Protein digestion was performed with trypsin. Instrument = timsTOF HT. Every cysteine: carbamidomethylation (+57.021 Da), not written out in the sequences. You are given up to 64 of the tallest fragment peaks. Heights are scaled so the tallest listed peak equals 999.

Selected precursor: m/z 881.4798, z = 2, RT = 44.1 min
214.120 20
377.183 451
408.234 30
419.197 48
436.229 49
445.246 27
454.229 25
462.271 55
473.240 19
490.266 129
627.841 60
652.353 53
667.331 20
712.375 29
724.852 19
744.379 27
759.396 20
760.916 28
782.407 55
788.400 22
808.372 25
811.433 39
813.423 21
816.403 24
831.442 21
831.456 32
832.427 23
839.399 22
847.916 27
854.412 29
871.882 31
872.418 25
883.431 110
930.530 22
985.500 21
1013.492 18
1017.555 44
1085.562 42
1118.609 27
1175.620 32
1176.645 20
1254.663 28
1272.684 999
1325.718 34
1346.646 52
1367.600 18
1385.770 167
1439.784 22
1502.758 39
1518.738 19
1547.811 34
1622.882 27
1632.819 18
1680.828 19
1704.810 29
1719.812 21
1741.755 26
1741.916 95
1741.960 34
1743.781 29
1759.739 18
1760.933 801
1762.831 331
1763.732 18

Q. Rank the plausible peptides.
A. VNYLPGTSVQDTNLLK [0.99]

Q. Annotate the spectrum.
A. 214.120 (b2) | 377.183 (b3) | 462.271 (a4) | 473.240 (b4-NH3) | 490.266 (b4) | 627.841 (y12-H2O^2) | 831.456 (y7) | 832.427 (b8) | 930.530 (y8) | 1017.555 (y9) | 1118.609 (y10) | 1175.620 (y11) | 1254.663 (y12-H2O) | 1272.684 (y12) | 1385.770 (y13) | 1502.758 (b14)

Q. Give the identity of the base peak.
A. m/z 1272.684 is assigned as y12, that is, the last 12 residues (PGTSVQDTNLLK), charge 1+.

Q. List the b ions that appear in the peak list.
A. b2, b3, b4, b8 and b14.